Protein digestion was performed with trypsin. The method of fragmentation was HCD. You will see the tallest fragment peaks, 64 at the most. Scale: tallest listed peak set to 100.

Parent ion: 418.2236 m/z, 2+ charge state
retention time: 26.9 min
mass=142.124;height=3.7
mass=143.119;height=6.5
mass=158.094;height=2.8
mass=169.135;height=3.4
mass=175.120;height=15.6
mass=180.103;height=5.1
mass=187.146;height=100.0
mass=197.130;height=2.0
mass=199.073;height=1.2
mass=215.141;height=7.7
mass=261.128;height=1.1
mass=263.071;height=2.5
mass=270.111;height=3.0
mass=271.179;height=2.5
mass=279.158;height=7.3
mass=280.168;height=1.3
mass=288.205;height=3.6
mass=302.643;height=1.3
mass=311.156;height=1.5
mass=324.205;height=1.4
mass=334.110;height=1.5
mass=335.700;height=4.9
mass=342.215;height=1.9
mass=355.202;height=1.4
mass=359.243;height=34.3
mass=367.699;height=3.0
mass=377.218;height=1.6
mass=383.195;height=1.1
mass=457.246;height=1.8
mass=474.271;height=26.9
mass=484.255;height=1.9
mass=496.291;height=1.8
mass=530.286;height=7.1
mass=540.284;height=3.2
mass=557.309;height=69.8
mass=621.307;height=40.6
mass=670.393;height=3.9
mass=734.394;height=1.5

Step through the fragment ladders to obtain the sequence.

The precursor has m/z 418.2236 and charge 2+, which gives a neutral mass of 834.433 Da.

y series, read from the C-terminus, beginning at water plus a proton (19.018):
y1 175.120: +156.102 = R
y2 288.205: +113.085 = L/I
y3 359.243: +71.038 = A
y4 474.271: +115.028 = D
y5 621.307: +147.036 = M(+15.99)
y6 734.394: +113.087 = L/I
From the end of the y ladder to the whole peptide (MH+): 101.05 = T

For the matched peptide, TLM[+15.9949]DALR, the calculated mass is 834.427 Da. Caveat: nothing in these steps tells L from I.

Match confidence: confident, 99%
Ions assigned: y(1) = 175.120; y(2) = 288.205; y(3) = 359.243; y(4) = 474.271; y(5) = 621.307; y(5) 2+ = 311.156; y(6) = 734.394; y(6) 2+ = 367.699; b(2) = 215.141; y(1)-NH3 = 158.094; y(2)-NH3 = 271.179; y(3)-NH3 = 342.215; y(4)-NH3 = 457.246; y(5)-CH4SO = 557.309; y(5)-CH4SO 2+ = 279.158; y(5)-NH3 2+ = 302.643; y(6)-CH4SO = 670.393; y(6)-CH4SO 2+ = 335.700; b(2)-H2O = 197.130; a(2) = 187.146; int(LM[+15.9949]) = 261.128; int(M[+15.9949]D) = 263.071; int(M[+15.9949]DA) = 334.110